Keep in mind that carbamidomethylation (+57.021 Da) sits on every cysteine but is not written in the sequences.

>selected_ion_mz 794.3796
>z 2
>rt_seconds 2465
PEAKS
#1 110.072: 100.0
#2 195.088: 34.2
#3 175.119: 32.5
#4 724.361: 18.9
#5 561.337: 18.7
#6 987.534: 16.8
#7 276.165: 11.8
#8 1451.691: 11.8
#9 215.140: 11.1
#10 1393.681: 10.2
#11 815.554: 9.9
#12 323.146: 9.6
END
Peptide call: HGGAQANIDAFTETR
Conf.: fairly confident, 90%
Other possibilities: none found
Mods: none
Precursor error: +0.6 ppm
Intensity explained: 76%
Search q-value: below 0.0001
Order not shown by the fragments: H1-G2, G3-A4, Q5-D9, A10-E13
Ion assignments: {"y(1)": 175.119, "y(2)": 276.165, "y(6)": 724.361, "y(13)": 1393.681, "b(2)": 195.088, "b(4)": 323.146, "immonium H": 110.072}

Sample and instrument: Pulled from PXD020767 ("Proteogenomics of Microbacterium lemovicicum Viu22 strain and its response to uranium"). The material is from Microbacterium sp. LEw-1055. Sample conditions: strain: Viu22. Protease: trypsin. The data come from Q Exactive HF.